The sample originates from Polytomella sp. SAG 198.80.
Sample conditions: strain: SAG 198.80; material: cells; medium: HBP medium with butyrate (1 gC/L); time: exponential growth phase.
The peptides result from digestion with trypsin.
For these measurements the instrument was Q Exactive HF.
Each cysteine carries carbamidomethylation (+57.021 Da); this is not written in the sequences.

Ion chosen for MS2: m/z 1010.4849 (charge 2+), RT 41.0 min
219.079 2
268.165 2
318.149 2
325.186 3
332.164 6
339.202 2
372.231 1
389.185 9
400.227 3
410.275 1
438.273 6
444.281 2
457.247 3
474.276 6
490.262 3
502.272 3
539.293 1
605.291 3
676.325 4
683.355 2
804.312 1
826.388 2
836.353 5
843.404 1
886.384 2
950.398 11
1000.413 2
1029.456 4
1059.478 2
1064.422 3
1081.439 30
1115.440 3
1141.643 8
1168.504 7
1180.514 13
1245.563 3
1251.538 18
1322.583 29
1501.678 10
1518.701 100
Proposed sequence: M(+15.99)ALGLPVAAVMNCADNTGAK (99%)
Calculated mass: 2018.9588 Da; Backbone bonds with an ion: 13 of 19; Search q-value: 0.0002; Measured neutral mass: 2018.955 Da; Stretches of unproven order: M1-A2, P6-V7, N16-K20
Peaks accounted for:
219.079 2 b2
268.165 2 b3-CH4SO
318.149 2 none
325.186 3 b4-CH4SO
332.164 6 b3
339.202 2 int. PVAA
372.231 1 none
389.185 9 b4
400.227 3 none
410.275 1 none
438.273 6 b5-CH4SO
444.281 2 none
457.247 3 none
474.276 6 a5
490.262 3 y5
502.272 3 b5
539.293 1 none
605.291 3 y6
676.325 4 y7
683.355 2 none
804.312 1 none
826.388 2 none
836.353 5 y8
843.404 1 none
886.384 2 none
950.398 11 y9
1000.413 2 none
1029.456 4 none
1059.478 2 none
1064.422 3 y10-NH3
1081.439 30 y10
1115.440 3 none
1141.643 8 none
1168.504 7 none
1180.514 13 y11
1245.563 3 none
1251.538 18 y12
1322.583 29 y13
1501.678 10 y15-NH3
1518.701 100 y15